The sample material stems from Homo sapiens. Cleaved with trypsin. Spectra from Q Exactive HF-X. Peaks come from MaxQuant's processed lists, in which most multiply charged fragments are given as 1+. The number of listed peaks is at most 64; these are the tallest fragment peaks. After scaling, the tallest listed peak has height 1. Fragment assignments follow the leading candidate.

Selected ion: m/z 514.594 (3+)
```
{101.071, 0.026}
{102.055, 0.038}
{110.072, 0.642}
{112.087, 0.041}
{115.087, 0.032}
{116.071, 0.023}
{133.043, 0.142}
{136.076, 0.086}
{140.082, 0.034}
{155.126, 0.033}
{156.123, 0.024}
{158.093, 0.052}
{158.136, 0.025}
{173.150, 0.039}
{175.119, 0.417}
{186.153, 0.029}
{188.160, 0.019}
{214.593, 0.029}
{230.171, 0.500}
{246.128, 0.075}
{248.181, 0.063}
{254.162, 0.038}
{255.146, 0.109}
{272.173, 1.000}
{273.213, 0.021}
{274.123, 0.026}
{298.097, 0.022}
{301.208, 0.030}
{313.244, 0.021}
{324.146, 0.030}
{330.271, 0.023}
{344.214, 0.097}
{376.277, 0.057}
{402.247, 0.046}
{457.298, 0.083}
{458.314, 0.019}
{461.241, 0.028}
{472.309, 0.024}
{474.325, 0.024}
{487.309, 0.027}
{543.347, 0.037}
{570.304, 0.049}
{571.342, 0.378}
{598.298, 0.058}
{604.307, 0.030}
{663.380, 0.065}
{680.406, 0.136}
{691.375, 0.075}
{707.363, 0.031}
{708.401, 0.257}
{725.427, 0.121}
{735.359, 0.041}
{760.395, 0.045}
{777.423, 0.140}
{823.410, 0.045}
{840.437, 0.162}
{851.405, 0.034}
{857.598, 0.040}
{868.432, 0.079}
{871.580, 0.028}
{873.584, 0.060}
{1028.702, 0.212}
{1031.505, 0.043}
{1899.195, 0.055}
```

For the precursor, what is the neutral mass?
Subtract 1.00728 from the m/z and multiply the result by 3: 1540.760 Da.

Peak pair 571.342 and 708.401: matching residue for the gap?
A difference of 137.059 is observed; it matches histidine (H), residue mass 137.059.

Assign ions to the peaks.
175.119  y1 +R
272.173  y2 +P
344.214  b1 +(tmt)-N
457.298  b2 +L
571.342  b3 +N
708.401  b4 +H
868.432  b5 +C(cam)
158.093  y1-NH3
254.162  y2-H2O
255.146  y2-NH3
691.375  b4-NH3
851.405  b5-NH3
543.347  a3
680.406  a4
840.437  a5
246.128  int C(cam)I-CO
274.123  int C(cam)I
298.097  int HC(cam)
110.072  imm H
112.087  imm R-NH3
133.043  imm C(cam)
230.171  tag ion

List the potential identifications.
* (tmt)-NLNHC(cam)ISSDPR, 0.99

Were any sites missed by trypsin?
Missed cleavages: none.

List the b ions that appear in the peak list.
b1, b2, b3, b4 and b5.

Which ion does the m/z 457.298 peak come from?
The peak at m/z 457.298 comes from b2, that is, the first 2 residues (NL), charge 1+.